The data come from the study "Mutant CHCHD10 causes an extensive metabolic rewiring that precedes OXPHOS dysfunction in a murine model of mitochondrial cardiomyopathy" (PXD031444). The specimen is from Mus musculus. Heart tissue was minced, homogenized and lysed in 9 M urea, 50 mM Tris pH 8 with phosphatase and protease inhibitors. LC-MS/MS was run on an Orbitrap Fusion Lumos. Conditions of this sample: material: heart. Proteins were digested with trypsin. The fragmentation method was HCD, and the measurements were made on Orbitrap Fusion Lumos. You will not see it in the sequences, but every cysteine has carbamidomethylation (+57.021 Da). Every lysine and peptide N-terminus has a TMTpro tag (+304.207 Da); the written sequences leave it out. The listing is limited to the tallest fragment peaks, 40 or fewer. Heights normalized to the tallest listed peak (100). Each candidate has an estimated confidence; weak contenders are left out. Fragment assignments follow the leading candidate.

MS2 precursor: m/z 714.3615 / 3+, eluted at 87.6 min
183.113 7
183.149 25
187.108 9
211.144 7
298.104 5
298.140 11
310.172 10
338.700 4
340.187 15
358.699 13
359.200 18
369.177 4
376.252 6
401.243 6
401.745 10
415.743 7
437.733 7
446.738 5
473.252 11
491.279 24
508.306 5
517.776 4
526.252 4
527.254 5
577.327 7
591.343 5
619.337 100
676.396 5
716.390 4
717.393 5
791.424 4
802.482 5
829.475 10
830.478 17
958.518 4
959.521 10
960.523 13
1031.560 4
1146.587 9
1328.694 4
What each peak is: 577.327 b4; 676.396 b5 +V; 791.424 b6 +D
Interpretation: GTGGVDTAAVGAVFDISNAD [60%]; else something unlisted [40%]
Measured neutral mass: 2140.063 Da